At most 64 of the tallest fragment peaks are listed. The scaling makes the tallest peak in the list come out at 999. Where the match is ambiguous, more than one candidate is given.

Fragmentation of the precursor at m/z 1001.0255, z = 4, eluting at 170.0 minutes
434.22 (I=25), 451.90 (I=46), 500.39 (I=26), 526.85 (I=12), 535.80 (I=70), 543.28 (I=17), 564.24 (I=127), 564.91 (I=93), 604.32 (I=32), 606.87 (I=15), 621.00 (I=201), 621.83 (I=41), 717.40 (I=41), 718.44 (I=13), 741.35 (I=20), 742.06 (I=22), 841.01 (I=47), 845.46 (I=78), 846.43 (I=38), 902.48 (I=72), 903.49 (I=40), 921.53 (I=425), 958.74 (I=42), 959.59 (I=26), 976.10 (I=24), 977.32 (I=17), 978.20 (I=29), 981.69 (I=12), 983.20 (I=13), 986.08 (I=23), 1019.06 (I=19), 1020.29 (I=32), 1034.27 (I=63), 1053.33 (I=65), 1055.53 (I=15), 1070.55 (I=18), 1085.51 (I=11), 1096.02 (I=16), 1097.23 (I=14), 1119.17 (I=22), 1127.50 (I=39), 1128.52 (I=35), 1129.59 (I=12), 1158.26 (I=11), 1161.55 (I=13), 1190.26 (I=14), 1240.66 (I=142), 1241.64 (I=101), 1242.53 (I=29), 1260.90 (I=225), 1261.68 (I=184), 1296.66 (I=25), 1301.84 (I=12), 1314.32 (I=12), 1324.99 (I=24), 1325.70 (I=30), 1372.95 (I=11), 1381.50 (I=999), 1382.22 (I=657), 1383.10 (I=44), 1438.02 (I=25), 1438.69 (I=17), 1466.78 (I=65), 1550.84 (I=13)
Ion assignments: 1119.17 (y22++), 1260.90 (y25++), 1381.50 (y28++), 921.53 (y28+++), 434.22 (b2), 604.32 (b4), 717.40 (b5), 845.46 (b6), 902.48 (b7), 1070.55 (b9), 1127.50 (b10), 564.24 (b10++), 1240.66 (b11), 621.00 (b11++), 1325.70 (a12), 718.44 (b5 isotope), 846.43 (b6 isotope), 903.49 (b7 isotope), 1128.52 (b10 isotope), 1241.64 (b11 isotope)
Ranking:
#1 (+229.16)-GFP(+15.99)GLQGPAGLP(+15.99)GAP(+15.99)GISLPSLIAGQP(+15.99)GDP(+15.99)GRP(+15.99)GLDGER | speculative

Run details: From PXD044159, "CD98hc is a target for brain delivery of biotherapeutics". The sample originates from Homo sapiens. Protease used: trypsin. Fragmentation was carried out by CID, with Orbitrap Fusion as the instrument. Fragment tolerance: 0.5 m/z.